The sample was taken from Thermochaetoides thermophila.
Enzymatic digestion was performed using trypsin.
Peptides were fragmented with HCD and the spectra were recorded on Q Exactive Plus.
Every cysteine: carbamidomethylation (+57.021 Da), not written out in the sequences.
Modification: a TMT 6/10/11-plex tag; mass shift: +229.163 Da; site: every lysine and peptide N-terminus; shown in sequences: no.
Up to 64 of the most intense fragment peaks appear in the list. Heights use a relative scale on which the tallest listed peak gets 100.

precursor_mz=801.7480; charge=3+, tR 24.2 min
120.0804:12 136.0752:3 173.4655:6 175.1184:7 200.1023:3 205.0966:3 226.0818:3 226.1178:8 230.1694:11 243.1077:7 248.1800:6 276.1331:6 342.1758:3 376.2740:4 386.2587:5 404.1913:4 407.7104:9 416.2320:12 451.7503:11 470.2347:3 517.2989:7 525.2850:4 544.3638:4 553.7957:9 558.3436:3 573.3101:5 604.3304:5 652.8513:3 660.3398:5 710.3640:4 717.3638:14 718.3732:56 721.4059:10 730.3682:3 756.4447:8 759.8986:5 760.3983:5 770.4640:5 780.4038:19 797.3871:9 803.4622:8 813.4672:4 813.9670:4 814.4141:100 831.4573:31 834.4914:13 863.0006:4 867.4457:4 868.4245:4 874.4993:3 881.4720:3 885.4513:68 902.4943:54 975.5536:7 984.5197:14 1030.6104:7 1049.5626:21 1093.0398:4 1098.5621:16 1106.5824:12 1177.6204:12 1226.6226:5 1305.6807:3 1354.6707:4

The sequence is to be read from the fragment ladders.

The uncharged mass of the precursor at m/z 801.7480 (3+) is 2402.222 Da.

Stepping through the y ions from the C-terminus, beginning from water plus a proton (19.018):
y1 175.1184: +156.1006 = R
y(n) 573.3101: +398.1917 = an unresolved gap
y(n) 660.3398: +87.0297 = S
y(n) 717.3638: +57.0240 = G
y(n) 814.4141: +97.0503 = P
y(n) 885.4513: +71.0372 = A
y(n) 984.5197: +99.0684 = V
y(n) 1098.5621: +114.0424 = N
y(n) 1226.6226: +128.0605 = Q
y(n) 1354.6707: +128.0481 = a gap that could be Q, or A + G
Last y ion to whole peptide (MH+): 1048.56 = an unresolved gap

In the b series, reading runs from the N-terminus and begins at a proton (1.007):
b(n) 386.2587: +385.2514 = a gap that could be R, or G + V, after taking off the terminal +229.16
b(n) 517.2989: +131.0402 = M
b(n) 604.3304: +87.0315 = S
b(n) 718.3732: +114.0428 = N
b(n) 831.4573: +113.0841 = L/I
b(n) 902.4943: +71.0370 = A
b(n) 1049.5626: +147.0683 = F
b(n) 1106.5824: +57.0198 = G
b(n) 1177.6204: +71.0380 = A
b(n) 1305.6807: +128.0603 = Q

The steps fix <gap 385.2514>MSNLAFGAQNVAPGS<gap 398.1917>R, where a mass stands for residues that they leave open. I and L are not distinguished.

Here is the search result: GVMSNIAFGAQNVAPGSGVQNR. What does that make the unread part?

The gap of 385.2514 is (tmt)-GV, calculated 385.253.
The gap of 398.1917 is GVQN, calculated 398.191.
The whole peptide comes to 2402.233 Da, against 2402.222 measured.

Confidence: almost certain, 99%
Assignments: 175.1184 = y1; 573.3101 = y5; 660.3398 = y6; 717.3638 = y7; 814.4141 = y8; 407.7104 = y8 2+; 885.4513 = y9; 984.5197 = y10; 1098.5621 = y11; 1226.6226 = y12; 1354.6707 = y14; 386.2587 = b2; 517.2989 = b3; 604.3304 = b4; 718.3732 = b5; 831.4573 = b6; 902.4943 = b7; 1049.5626 = b8; 1106.5824 = b9; 1177.6204 = b10; 1305.6807 = b11; 797.3871 = y8-NH3; 867.4457 = y9-H2O; 868.4245 = y9-NH3; 803.4622 = a6; 874.4993 = a7; 200.1023 = AQ internal; 205.0966 = FG internal; 226.1178 = APG internal; 243.1077 = QN internal; 276.1331 = AFG internal; 342.1758 = QNV internal; 404.1913 = FGAQ internal; 120.0804 = Imm-F; 230.1694 = cleaved tag